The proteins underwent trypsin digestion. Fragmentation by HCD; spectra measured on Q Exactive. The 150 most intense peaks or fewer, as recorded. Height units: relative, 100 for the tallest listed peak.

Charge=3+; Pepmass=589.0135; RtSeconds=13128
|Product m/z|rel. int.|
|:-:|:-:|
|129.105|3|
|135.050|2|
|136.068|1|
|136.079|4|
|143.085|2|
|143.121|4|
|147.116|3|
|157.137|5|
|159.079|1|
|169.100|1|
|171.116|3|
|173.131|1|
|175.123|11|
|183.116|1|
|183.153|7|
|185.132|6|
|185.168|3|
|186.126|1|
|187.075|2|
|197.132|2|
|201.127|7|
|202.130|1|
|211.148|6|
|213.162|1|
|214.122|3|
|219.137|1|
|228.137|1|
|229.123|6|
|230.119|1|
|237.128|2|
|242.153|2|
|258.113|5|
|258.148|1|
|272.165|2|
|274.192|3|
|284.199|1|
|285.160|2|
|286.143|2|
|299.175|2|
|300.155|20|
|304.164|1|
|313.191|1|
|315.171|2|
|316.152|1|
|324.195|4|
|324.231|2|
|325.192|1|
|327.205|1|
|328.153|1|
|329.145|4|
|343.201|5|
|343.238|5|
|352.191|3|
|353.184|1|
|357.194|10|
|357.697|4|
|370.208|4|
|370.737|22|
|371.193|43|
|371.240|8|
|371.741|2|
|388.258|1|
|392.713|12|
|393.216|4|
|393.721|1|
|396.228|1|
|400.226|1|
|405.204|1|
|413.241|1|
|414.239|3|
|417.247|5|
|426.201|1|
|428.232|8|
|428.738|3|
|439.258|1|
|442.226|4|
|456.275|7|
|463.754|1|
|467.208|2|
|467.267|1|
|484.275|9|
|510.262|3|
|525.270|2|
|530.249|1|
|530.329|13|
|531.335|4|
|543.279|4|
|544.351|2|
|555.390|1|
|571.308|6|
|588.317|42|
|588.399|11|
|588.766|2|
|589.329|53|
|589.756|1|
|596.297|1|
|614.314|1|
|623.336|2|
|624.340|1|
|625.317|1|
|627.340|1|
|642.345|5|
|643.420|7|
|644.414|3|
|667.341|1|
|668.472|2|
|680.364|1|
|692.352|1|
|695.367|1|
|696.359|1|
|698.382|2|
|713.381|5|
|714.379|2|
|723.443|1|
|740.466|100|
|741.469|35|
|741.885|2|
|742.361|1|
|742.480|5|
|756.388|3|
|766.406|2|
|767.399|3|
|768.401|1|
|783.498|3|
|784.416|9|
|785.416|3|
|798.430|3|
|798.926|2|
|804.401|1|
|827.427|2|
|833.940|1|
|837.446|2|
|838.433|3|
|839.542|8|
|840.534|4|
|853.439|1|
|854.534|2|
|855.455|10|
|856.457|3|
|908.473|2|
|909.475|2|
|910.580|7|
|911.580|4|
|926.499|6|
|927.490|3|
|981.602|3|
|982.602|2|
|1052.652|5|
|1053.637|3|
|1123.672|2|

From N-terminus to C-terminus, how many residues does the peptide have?
Residue count: 17.

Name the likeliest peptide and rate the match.
VESLNVAAAAVPLLLER
ID confidence: 99%
Next best: none in contention

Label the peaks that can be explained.
740.466 -> y6 | 741.469 -> y6 isotope | 370.737 -> y6^2+ | 530.329 -> y4 | 175.123 -> y1 | 855.455 -> b9 | 784.416 -> b8 | 371.240 -> y6^2+ isotope | 839.542 -> y7 | 910.580 -> y8 | 643.420 -> y5 | 201.127 -> a2 | 926.499 -> b10 | 229.123 -> b2 | 417.247 -> y3 | 642.345 -> b6 | 713.381 -> b7 | 1052.652 -> y10 | 543.279 -> b5 | 911.580 -> y8 isotope | 531.335 -> y4 isotope | 856.457 -> b9 isotope | 981.602 -> y9 | 767.399 -> b8-NH3 | 785.416 -> b8 isotope | 838.433 -> b9-NH3 | 837.446 -> b9-H2O | 324.231 -> internal PLL | 714.379 -> b7 isotope | 982.602 -> y9 isotope | 909.475 -> b10-NH3 | 1123.672 -> y11 | 766.406 -> b8-H2O | 908.473 -> b10-H2O | 525.270 -> b5-H2O | 371.741 -> y6^2+ 2nd isotope | 304.164 -> y2 | 696.359 -> b7-NH3 | 625.317 -> b6-NH3 | 202.130 -> a2 isotope | 768.401 -> b8-NH3 isotope | 723.443 -> y6-NH3 | 695.367 -> b7-H2O | 316.152 -> b3 | 400.226 -> y3-NH3 | 327.205 -> internal LNV

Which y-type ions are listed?
y1, y2, y3, y4, y5, y6, y7, y8, y9, y10 and y11.

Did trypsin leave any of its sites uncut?
None present.